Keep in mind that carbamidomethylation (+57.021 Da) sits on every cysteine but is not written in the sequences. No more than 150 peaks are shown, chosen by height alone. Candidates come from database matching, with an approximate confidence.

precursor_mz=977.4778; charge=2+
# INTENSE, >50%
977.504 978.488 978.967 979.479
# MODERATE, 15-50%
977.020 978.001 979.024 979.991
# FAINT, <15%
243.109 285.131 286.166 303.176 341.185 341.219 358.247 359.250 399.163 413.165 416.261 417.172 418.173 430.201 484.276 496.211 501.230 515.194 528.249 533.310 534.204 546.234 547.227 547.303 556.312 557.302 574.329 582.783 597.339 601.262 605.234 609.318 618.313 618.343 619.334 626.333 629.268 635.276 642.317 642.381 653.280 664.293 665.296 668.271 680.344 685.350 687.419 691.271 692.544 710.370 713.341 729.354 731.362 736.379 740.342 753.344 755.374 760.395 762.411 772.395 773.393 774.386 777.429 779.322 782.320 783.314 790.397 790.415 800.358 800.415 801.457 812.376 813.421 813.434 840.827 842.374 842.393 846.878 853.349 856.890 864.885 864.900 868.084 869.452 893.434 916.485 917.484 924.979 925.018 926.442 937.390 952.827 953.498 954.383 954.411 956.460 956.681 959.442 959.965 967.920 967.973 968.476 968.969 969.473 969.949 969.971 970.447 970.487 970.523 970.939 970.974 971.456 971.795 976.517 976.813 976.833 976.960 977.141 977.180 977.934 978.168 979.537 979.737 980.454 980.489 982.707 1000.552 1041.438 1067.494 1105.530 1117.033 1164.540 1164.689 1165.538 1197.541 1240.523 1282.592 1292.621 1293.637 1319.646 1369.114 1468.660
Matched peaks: none
Candidate: no reliable match
Measured neutral mass: 1952.941 Da

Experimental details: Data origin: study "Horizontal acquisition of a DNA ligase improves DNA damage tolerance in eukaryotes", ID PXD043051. Sample: Adineta vaga. Experimental condition: material: whole animal soluble protein extract. For digestion, trypsin was used. Which instrument? timsTOF Pro.